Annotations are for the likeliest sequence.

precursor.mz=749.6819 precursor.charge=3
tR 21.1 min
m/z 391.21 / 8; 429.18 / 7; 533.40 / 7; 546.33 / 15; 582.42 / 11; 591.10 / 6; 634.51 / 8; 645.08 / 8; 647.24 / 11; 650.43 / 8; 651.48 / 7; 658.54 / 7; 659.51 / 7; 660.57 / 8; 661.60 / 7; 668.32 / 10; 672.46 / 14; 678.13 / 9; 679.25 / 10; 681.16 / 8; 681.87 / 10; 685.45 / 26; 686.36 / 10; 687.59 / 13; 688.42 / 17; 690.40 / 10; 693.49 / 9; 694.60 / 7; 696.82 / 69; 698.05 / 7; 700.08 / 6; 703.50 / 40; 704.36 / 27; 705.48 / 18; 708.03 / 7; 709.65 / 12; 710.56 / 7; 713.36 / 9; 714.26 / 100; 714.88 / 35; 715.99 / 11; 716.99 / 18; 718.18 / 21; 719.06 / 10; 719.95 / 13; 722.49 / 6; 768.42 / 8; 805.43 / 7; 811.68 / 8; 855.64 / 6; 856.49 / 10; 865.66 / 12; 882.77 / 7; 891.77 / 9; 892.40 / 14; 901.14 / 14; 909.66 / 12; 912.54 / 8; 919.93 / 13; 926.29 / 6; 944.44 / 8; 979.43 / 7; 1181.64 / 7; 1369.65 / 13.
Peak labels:
546.33 → y5
647.24 → y6 +T
805.43 → y8 +TG
892.40 → y9 +S
979.43 → y10 +S
668.32 → y14²⁺
696.82 → y15²⁺ +G
429.18 → b4
768.42 → b7 +PNQ
855.64 → b8 +S
912.54 → b9 +G
1181.64 → b12 +PTA
944.44 → b20²⁺
901.14 → y19-H2O²⁺
582.42 → b12-H2O²⁺
Peptide call: QSVNPNQSGPTASSSTGTGEGQR
Estimated probability: 0.99
Runners-up: none
Modifications: none
Elemental formula: C87H143N31O39
Error: +3.5 ppm
Backbone bonds with an ion: 11 of 22
Neutral mass: 2246.024 Da

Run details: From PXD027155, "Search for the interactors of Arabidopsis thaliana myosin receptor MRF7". The sample under study is from Arabidopsis thaliana. Conditions of this sample: strain: Col-0; material: whole seedlings; genotype: overexpression of GFP-ΔMRF7 (lacking DUF593); treatment: GFP-Trap pull-down; time: 2 weeks; medium: half-strength MS agar; extract: GFP-Trap co-immunoprecipitate, in-gel trypsin digest. Peptides were generated by digestion with trypsin. Tandem mass spectra were obtained on LTQ Orbitrap Velos by means of CID fragmentation. The fragment scans are low resolution (about ±0.5 m/z).